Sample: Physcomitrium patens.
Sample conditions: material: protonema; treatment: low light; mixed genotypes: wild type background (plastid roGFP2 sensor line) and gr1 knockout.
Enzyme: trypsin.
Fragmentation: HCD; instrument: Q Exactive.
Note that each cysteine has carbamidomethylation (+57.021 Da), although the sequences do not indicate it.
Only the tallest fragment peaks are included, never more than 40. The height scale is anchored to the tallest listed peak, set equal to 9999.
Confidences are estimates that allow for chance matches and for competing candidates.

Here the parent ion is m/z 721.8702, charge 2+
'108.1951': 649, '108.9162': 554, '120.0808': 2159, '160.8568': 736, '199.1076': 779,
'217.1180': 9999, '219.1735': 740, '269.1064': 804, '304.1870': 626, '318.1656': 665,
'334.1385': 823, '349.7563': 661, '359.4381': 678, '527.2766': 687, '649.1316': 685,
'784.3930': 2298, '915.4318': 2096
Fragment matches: 217.1180 -> y(2) +PT, 318.1656 -> y(3) +T, 334.1385 -> b(3) +ADF, 784.3930 -> b(7), 915.4318 -> b(8) +M, 199.1076 -> y(2)-H2O, 269.1064 -> int HM, 120.0808 -> Imm-F
Best match: ADFISLHMPLTPT
P(correct): 90%
Modifications: none
Calculated monoisotopic mass: 1441.7275 Da
Precursor mass error: -1.2 ppm
Intensity explained: 77%
Precursor neutral mass: 1441.726 Da